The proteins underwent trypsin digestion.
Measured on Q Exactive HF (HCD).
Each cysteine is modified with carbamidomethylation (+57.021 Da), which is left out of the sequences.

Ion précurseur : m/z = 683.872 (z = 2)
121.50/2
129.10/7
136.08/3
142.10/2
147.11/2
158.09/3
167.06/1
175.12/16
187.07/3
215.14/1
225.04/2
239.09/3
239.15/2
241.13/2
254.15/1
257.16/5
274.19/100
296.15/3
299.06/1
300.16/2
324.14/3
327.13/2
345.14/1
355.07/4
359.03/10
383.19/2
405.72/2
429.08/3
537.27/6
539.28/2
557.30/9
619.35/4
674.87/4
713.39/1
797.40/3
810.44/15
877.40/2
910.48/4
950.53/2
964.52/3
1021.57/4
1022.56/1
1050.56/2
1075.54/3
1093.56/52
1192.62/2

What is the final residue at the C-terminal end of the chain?
It is arginine (R).

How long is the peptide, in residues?
It has 12 residues.

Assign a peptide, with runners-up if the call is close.
EGITRPPQVDVR [99%]

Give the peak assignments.
274.19 is y2 | 1093.56 is b10 | 175.12 is y1 | 810.44 is y7 | 557.30 is b5 | 537.27 is internal PPQVD | 257.16 is y2-NH3 | 619.35 is y11^2 | 674.87 is precursor-H2O^2 | 1075.54 is b10-H2O | 158.09 is y1-NH3 | 187.07 is b2 | 405.72 is y7^2 | 1050.56 is y9-NH3 | 1192.62 is b11 | 300.16 is b3 | 383.19 is b4-H2O | 539.28 is internal PQVDV | 215.14 is internal IT | 713.39 is y6

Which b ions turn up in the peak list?
b2, b3, b5, b10 and b11.

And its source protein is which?
SR-related and CTD-associated factor 8 (Scaf8, Q6DID3), residues 1023 to 1034.

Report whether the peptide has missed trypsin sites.
No missed cleavages.

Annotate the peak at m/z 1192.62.
The peak at m/z 1192.62 belongs to b11, i.e. the first 11 residues (EGITRPPQVDV), charge 1+.